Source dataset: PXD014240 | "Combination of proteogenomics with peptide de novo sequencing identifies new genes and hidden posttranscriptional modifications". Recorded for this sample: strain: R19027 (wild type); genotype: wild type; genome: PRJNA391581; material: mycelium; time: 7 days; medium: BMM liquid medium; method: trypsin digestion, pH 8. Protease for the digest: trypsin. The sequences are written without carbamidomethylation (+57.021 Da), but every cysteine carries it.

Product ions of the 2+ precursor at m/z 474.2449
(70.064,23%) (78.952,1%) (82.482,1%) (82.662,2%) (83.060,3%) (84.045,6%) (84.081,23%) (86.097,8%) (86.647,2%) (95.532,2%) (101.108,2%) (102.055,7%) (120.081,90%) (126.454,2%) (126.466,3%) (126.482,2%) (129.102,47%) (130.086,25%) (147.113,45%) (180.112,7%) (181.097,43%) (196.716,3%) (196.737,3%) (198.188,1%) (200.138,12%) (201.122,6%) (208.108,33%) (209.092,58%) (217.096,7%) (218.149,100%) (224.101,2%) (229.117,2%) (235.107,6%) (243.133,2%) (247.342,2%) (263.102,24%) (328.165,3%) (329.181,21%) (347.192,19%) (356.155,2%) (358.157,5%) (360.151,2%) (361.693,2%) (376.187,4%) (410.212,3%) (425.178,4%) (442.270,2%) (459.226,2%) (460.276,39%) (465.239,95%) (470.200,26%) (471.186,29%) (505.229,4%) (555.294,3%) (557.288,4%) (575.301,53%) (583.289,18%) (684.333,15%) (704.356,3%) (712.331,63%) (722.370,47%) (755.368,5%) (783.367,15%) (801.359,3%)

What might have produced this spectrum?
QPFDLEAK
Match confidence: 99%

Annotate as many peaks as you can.
147.113 [y1] | 218.149 [y2] | 347.192 [y3] | 460.276 [y4] | 575.301 [y5] | 722.370 [y6] | 361.693 [y6²⁺] | 410.212 [y7²⁺] | 129.102 [y1-H2O] | 130.086 [y1-NH3] | 200.138 [y2-H2O] | 201.122 [y2-NH3] | 329.181 [y3-H2O] | 442.270 [y4-H2O] | 557.288 [y5-H2O] | 704.356 [y6-H2O] | 208.108 [b2-H2O] | 209.092 [b2-NH3] | 356.155 [b3-NH3] | 470.200 [b4-H2O] | 471.186 [b4-NH3] | 583.289 [b5-H2O] | 712.331 [b6-H2O] | 783.367 [b7-H2O] | 465.239 [precursor-H2O²⁺] | 229.117 [int DL] | 235.107 [int FD-CO] | 243.133 [int LE] | 263.102 [int FD] | 358.157 [int DLE] | 376.187 [int FDL] | 505.229 [int FDLE] | 70.064 [P immonium] | 84.045 [E-H2O immonium] | 84.081 [K-NH3 immonium] | 86.097 [L/I immonium] | 101.108 [K immonium] | 102.055 [E immonium] | 120.081 [F immonium]

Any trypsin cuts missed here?
Zero missed sites.

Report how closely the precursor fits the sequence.
Since the calculated m/z is 474.2453, the error works out to -0.8 ppm.